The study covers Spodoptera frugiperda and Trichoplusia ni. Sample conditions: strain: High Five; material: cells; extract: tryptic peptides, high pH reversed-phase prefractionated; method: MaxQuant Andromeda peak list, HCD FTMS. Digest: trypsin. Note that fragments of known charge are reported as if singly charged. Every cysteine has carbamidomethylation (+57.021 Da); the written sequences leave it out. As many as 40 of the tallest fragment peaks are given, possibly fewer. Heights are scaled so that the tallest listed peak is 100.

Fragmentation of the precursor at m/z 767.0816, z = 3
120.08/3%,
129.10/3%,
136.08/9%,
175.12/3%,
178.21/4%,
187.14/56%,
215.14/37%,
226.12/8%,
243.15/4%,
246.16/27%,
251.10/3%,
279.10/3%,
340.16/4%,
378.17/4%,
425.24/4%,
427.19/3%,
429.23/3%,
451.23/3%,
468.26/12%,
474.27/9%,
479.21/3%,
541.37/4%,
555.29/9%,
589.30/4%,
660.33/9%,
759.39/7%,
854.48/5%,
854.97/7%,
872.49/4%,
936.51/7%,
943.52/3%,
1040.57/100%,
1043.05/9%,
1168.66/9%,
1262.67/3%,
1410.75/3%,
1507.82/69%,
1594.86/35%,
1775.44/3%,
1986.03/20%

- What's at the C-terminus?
  R = arginine.

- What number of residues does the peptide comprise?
  A total of 22 residues.

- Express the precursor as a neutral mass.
  2298.223 Da, i.e. (m/z − 1.00728) × 3.

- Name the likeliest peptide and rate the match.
  TLVDYLSPGANKPAIVADIDAR (confident, 99%)

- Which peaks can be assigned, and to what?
  136.08 → imm(Y)
175.12 → y1
187.14 → a2
215.14 → b2
226.12 → int PGA
243.15 → int NK
246.16 → y2
251.10 → int DY-CO
279.10 → int DY
340.16 → int PGAN
378.17 → int VDY
429.23 → b4
468.26 → int PGANK
474.27 → y4
479.21 → int DYLS
589.30 → y5
660.33 → y6
854.48 → y17++
872.49 → y8
943.52 → y9
1040.57 → y10
1043.05 → y20++
1507.82 → y15
1594.86 → y16
1986.03 → y19

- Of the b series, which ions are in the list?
  b2 and b4.

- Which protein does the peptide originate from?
  Coatomer subunit epsilon (LOC113503389, A0A7E5WLW0, Trichoplusia ni), residues 77 to 98.